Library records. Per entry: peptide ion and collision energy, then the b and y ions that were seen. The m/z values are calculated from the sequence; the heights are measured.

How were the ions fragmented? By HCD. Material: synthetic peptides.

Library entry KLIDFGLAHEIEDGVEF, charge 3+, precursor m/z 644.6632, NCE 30
166.0863 100 y1
242.1863 5 b2
295.1288 9 y2
355.2704 4 b3
470.2973 8 b4
498.2873 4 b9++
562.8086 23 b10++
617.3657 2 b5
619.3506 13 b11++
683.8719 15 b12++
741.3854 14 b13++
769.8961 89 b14++
787.4713 3 b7
819.4303 37 b15++
858.5084 3 b8
883.9516 25 b16++
995.5673 2 b9
1124.6099 4 b10
1237.6940 3 b11

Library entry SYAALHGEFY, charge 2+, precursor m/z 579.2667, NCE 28
182.0812 54 y1
251.1026 53 b2
322.1397 20 b3
329.1496 27 y2
393.1768 4 b4
415.1956 3 b8++
454.2191 1 y8++
506.2609 1 b5
535.7507 3 y9++
643.3198 9 b6
652.2725 20 y5
700.3413 5 b7
765.3566 13 y6
829.3839 53 b8
836.3937 29 y7
907.4308 100 y8
976.4523 43 b9
1070.4941 3 y9

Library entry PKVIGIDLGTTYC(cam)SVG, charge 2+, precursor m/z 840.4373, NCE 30
175.1077 35 y2
226.1550 67 b2
262.1397 21 y3
325.2234 55 b3
422.1704 51 y4
438.3075 41 b4
495.3289 31 b5
548.3240 21 b11++
608.4130 100 b6
629.8557 19 b12++
709.8710 19 b13++
723.4399 65 b7
753.3871 29 b14++
802.9213 13 b15++
836.5240 47 b8
893.5455 16 b9
994.5931 26 b10
1095.6409 49 b11
1258.7042 58 b12
1418.7349 19 b13
1505.7668 21 b14